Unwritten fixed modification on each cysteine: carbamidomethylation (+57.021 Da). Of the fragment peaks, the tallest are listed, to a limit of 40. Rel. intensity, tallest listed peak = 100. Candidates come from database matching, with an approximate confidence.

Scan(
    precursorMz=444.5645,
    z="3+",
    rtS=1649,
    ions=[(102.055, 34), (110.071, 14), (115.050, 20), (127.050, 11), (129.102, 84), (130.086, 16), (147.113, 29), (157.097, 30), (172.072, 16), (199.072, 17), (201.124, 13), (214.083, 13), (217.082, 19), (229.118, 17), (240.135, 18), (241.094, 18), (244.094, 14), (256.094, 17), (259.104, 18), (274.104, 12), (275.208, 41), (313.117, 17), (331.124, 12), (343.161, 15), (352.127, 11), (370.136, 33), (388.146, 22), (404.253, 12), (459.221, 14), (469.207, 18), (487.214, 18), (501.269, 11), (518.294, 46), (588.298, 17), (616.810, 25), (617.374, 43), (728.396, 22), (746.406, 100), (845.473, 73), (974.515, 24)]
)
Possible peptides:
  VGGGSEVEVNEKK	high
Modifications: none; Molecular formula: C55H94N16O22; Calculated monoisotopic mass: 1330.6729 Da; Intensity explained: 80%; Cleavages seen: 9 of 12; Measured neutral mass: 1330.672 Da
Fragment matches: [(102.06, "imm(E)"), (115.05, "internal GG"), (129.10, "a2"), (130.09, "y1-NH3"), (147.11, "y1"), (157.10, "b2"), (172.07, "internal GGG"), (199.07, "internal SE-H2O"), (201.12, "internal EV-CO"), (217.08, "internal SE"), (229.12, "internal EV"), (244.09, "internal NE"), (256.09, "internal GSE-H2O"), (259.10, "internal GGGS"), (274.10, "internal GSE"), (275.21, "y2"), (331.12, "internal GGSE"), (343.16, "internal EVN"), (404.25, "y3"), (459.22, "a6"), (469.21, "b6-H2O"), (487.21, "b6"), (501.27, "y4-NH3"), (518.29, "y4"), (588.30, "y11(2+)"), (616.81, "y12(2+)"), (728.40, "y6-H2O"), (746.41, "y6"), (845.47, "y7"), (974.52, "y8")]

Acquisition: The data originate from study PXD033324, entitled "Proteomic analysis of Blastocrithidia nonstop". Recorded for this sample: organism: Blastocrithidia nonstop; strain: p57; material: cells; extract: tryptic peptides (FASP). The sample was digested using trypsin. For these measurements the instrument was LTQ Orbitrap Elite and fragmentation was done by HCD.